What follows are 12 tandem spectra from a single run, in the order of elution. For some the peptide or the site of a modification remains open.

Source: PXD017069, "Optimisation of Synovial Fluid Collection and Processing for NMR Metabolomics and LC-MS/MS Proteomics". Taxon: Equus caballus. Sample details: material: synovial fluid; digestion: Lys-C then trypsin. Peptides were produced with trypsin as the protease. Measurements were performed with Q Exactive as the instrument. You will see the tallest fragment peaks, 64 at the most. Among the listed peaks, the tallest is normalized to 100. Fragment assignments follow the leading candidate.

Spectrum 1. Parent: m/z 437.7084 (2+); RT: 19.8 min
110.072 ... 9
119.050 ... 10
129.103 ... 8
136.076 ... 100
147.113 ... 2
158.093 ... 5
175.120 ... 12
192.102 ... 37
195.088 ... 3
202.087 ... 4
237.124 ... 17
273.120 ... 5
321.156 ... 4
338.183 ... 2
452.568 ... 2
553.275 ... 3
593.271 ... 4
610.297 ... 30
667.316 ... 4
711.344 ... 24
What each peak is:
136.076 → Y immonium
158.093 → y1-NH3+
175.120 → y1+
237.124 → a2+
273.120 → internal TGN
321.156 → y2-NH3+
338.183 → y2+
553.275 → y4+
593.271 → y5-NH3+
610.297 → y5+
711.344 → y6+
Peptide candidates:
1. YTGNTYR: 95%
Bonds covered: 5 of 6
From protein: Fibronectin (FN1, Q28377)
Protein positions: 101-107
Residues the ladder does not order: N4-T5

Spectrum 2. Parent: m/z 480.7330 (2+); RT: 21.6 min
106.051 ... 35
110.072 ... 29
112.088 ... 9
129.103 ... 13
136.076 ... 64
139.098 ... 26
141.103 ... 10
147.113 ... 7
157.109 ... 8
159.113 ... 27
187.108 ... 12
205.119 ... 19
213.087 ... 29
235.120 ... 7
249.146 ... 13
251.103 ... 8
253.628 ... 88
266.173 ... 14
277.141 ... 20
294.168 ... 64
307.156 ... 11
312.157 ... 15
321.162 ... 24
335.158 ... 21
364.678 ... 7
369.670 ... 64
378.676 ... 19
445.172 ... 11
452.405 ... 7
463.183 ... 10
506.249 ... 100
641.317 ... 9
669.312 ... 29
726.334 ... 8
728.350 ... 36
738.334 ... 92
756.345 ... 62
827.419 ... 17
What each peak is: none made
Peptide candidates: no reliable match

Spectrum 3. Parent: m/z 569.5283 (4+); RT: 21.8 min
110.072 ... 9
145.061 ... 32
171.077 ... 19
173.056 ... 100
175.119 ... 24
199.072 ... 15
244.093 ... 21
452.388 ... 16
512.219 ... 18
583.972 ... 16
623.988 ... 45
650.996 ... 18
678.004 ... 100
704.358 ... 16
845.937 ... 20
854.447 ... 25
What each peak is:
145.061 → a2+
173.056 → b2+
175.119 → y1+
244.093 → b3+
678.004 → y24+++
854.447 → y7+
Peptide candidates:
1. GDAAAGPGAGAGPGSGAGAAAEPEPRR: 30%
2. another sequence or form: 70%

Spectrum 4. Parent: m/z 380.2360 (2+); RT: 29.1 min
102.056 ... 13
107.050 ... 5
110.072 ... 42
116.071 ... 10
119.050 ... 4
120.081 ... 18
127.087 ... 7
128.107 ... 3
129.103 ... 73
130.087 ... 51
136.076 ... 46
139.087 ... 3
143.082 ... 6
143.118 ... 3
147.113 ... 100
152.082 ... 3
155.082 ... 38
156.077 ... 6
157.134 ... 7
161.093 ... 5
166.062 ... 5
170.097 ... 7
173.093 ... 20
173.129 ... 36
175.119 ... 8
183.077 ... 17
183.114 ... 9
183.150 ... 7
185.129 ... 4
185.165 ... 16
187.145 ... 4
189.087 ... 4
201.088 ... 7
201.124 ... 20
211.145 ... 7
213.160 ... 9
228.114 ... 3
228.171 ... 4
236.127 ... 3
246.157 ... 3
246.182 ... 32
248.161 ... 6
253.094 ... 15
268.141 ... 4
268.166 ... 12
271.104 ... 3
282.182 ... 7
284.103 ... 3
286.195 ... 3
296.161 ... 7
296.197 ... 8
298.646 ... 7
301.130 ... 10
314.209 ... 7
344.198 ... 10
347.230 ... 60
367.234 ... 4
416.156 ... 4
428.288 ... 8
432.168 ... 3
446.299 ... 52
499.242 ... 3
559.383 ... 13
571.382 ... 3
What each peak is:
102.056 → a1+
129.103 → y1-H2O+
130.087 → y1-NH3+
147.113 → y1+
157.134 → internal AI-CO
173.093 → a2+
173.129 → internal VT-CO
183.077 → b2-H2O+
183.114 → internal VT-H2O
185.129 → internal AI
185.165 → internal IV-CO
201.088 → b2+
201.124 → internal VT
213.160 → internal IV
228.171 → y2-H2O+
246.182 → y2+
296.161 → b3-H2O+
296.197 → internal IVT-H2O
314.209 → internal IVT
347.230 → y3+
428.288 → y4-H2O+
446.299 → y4+
559.383 → y5+
Peptide candidates:
1. EAIVTVK: 85%
2. another sequence or form: 15%
Bonds covered: 5 of 6
From protein: Pregnancy zone protein (LOC100061763, F6REX3)
Protein positions: 1280-1286
Residues the ladder does not order: E1-A2

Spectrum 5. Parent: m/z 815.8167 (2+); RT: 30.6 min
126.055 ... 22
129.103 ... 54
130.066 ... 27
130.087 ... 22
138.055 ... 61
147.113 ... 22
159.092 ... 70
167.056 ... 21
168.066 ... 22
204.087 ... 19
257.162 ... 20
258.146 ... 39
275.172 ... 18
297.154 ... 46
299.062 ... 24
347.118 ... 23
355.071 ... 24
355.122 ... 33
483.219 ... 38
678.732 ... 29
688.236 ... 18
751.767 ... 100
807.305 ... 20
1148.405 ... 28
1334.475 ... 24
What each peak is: none made
Peptide candidates: unidentified

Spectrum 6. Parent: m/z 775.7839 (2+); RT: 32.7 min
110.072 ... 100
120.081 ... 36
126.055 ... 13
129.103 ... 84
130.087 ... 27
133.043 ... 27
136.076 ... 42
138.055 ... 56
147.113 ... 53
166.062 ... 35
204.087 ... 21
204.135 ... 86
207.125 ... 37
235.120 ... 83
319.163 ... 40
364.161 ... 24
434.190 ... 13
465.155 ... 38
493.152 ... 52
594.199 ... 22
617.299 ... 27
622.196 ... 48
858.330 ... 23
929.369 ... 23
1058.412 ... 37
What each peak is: none made
Peptide candidates: no confident match

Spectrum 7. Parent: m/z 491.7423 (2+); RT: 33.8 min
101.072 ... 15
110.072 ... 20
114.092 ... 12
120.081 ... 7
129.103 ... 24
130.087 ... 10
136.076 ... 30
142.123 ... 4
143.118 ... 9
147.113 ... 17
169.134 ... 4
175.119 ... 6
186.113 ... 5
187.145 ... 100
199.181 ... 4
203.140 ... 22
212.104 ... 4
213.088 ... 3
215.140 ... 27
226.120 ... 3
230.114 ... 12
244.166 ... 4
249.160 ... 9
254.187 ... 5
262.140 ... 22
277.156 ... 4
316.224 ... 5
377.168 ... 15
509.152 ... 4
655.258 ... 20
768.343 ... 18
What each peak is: none made
Peptide candidates: not identified

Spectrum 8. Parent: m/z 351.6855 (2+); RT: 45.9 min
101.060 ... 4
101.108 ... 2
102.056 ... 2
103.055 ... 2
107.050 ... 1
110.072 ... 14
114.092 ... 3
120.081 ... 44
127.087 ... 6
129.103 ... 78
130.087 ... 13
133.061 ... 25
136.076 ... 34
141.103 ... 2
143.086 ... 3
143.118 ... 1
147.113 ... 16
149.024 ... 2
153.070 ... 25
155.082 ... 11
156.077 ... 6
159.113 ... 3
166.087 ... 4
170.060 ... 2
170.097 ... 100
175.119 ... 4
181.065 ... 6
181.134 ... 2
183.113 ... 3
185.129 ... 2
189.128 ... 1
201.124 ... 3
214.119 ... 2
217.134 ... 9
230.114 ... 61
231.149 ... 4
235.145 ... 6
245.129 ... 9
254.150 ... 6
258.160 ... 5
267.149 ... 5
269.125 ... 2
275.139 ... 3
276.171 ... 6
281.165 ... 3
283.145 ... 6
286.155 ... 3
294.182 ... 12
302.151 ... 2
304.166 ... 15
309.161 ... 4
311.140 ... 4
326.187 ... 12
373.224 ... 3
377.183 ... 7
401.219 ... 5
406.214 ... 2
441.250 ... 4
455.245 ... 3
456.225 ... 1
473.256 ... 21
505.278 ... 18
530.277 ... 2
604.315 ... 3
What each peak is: none made
Peptide candidates: no reliable match

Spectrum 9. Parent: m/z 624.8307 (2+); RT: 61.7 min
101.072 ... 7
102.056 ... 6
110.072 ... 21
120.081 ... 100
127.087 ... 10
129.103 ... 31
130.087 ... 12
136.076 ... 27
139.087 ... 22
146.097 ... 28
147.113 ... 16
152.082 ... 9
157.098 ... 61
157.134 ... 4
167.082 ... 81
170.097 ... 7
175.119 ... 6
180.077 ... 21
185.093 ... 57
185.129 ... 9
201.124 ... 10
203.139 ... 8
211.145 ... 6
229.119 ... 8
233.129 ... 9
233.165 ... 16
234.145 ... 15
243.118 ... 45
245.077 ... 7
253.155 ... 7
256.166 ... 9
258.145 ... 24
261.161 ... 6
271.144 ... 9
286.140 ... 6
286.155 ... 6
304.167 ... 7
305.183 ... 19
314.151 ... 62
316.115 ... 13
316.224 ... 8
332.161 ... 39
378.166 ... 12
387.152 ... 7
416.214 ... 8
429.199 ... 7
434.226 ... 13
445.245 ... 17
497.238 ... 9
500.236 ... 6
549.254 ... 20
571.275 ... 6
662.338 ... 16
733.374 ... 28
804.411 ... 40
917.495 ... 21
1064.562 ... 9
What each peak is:
101.072 → Q immonium
129.103 → y1-H2O+
130.087 → y1-NH3+
147.113 → y1+
256.166 → internal LAA
271.144 → internal AAQ
304.167 → a3+
314.151 → b3-H2O+
332.161 → b3+
445.245 → b4+
662.338 → y5+
733.374 → y6+
804.411 → y7+
917.495 → y8+
Peptide candidates:
1. SMLLAAQQVC[Carbamidomethyl]K: 70%
2. another sequence or form: 30%

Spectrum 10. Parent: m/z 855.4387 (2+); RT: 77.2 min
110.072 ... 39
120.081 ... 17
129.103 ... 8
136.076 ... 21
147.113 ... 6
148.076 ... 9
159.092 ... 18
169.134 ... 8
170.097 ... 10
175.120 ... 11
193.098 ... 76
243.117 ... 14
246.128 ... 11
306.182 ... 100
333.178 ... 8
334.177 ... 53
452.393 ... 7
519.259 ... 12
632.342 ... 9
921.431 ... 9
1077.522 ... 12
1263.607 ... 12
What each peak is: none made
Peptide candidates: unidentified

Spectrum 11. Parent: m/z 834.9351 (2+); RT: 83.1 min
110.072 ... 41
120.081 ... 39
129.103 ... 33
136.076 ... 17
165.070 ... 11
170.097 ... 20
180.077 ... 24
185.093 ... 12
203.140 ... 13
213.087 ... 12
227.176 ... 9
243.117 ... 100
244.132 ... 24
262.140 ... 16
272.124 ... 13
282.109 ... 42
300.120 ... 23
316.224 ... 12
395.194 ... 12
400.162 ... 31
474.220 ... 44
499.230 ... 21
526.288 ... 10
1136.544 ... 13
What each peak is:
120.081 → F immonium
129.103 → y1-H2O+
136.076 → Y immonium
185.093 → a2+
213.087 → b2+
227.176 → internal II
244.132 → y2-H2O+
262.140 → y2+
272.124 → a3+
282.109 → b3-H2O+
300.120 → b3+
395.194 → b4-H2O+
474.220 → y4+
526.288 → b5+
Peptide candidates:
1. DPSIILFVYFPDDK: 90%
Bonds covered: 5 of 13
From protein: Lipocalin/cytosolic fatty-acid binding domain-containing protein (LOC100050100, A0A9L0RPN5)
Protein positions: 124-137
Residues the ladder does not order: D1-P2, L6-F10, P11-D12, D13-K14

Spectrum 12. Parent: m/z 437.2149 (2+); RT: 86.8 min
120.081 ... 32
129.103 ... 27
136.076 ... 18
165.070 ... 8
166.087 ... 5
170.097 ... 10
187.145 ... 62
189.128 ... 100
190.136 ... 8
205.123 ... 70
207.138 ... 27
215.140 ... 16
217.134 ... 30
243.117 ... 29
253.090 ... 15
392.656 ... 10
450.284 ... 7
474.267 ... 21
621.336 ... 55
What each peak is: none made
Peptide candidates: no reliable match